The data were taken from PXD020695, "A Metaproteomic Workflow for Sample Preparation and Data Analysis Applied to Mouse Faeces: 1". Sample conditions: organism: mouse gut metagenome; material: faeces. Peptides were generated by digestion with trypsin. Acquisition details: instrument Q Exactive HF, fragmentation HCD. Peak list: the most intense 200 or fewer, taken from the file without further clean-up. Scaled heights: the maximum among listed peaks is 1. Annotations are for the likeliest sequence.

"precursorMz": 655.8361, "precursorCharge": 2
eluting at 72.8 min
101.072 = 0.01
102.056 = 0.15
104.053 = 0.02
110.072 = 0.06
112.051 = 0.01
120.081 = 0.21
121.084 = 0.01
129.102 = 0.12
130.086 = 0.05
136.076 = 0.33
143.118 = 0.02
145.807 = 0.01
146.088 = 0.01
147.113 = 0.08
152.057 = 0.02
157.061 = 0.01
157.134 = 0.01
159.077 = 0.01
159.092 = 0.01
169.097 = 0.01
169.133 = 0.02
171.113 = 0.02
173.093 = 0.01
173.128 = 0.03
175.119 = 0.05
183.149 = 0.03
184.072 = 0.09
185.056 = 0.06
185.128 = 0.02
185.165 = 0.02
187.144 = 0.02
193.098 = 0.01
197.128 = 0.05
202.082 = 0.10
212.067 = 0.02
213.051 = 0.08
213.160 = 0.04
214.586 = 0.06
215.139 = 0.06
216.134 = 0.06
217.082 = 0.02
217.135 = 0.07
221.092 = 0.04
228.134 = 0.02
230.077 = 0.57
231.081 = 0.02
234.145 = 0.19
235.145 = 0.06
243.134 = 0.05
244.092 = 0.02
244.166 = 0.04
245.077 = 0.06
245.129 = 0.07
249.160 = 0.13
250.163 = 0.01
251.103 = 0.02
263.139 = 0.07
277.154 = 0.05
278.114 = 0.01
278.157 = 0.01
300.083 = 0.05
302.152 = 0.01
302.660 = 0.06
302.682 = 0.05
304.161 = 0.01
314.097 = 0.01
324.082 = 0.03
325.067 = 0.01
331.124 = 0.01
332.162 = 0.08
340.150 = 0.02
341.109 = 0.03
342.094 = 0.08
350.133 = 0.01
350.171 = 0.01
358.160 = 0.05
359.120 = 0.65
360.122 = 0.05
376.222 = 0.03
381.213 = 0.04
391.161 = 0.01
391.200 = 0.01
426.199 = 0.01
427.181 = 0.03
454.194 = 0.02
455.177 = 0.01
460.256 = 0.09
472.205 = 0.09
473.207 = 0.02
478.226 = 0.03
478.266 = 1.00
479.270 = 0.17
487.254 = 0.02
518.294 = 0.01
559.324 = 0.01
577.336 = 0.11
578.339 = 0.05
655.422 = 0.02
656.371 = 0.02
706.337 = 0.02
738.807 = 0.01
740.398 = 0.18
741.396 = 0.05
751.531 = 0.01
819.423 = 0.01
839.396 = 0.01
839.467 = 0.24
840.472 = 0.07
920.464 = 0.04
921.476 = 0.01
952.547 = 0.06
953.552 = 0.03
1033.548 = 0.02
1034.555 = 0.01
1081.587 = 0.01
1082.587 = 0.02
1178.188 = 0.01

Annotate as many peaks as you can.
147.113 y1 +K; 234.145 y2 +S; 381.213 y3 +F; 478.266 y4 +P; 577.336 y5 +V; 740.398 y6 +Y; 839.467 y7 +V; 952.547 y8 +I; 1081.587 y9 +E; 230.077 b2 +ND; 359.120 b3 +E; 472.205 b4 +I; 129.102 y1-H2O; 130.086 y1-NH3; 216.134 y2-H2O; 460.256 y4-H2O; 559.324 y5-H2O; 212.067 b2-H2O; 213.051 b2-NH3; 341.109 b3-H2O; 342.094 b3-NH3; 454.194 b4-H2O; 455.177 b4-NH3; 202.082 a2; 331.124 a3; 169.133 int VP-CO; 185.165 int IV-CO; 197.128 int VP; 213.160 int IV; 215.139 int EI-CO; 217.082 int DE-CO; 217.135 int PF-CO; 235.145 int VY-CO; 243.134 int EI; 245.077 int DE; 245.129 int PF; 263.139 int VY; 332.162 int PFS; 340.150 int DEI-H2O; 358.160 int DEI; 376.222 int IVY; 102.056 Imm-E; 120.081 Imm-F; 136.076 Imm-Y; 121.084 Imm-F isotope; 231.081 b2 isotope; 360.122 b3 isotope; 473.207 b4 isotope; 479.270 y4 isotope; 578.339 y5 isotope; 741.396 y6 isotope; 840.472 y7 isotope; 953.552 y8 isotope; 1082.587 y9 isotope

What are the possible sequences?
1. NDEIVYVPFSK, firm, 99%

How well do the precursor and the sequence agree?
By calculation the m/z is 655.8350, which means an error of +1.7 ppm.

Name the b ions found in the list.
b2, b3 and b4.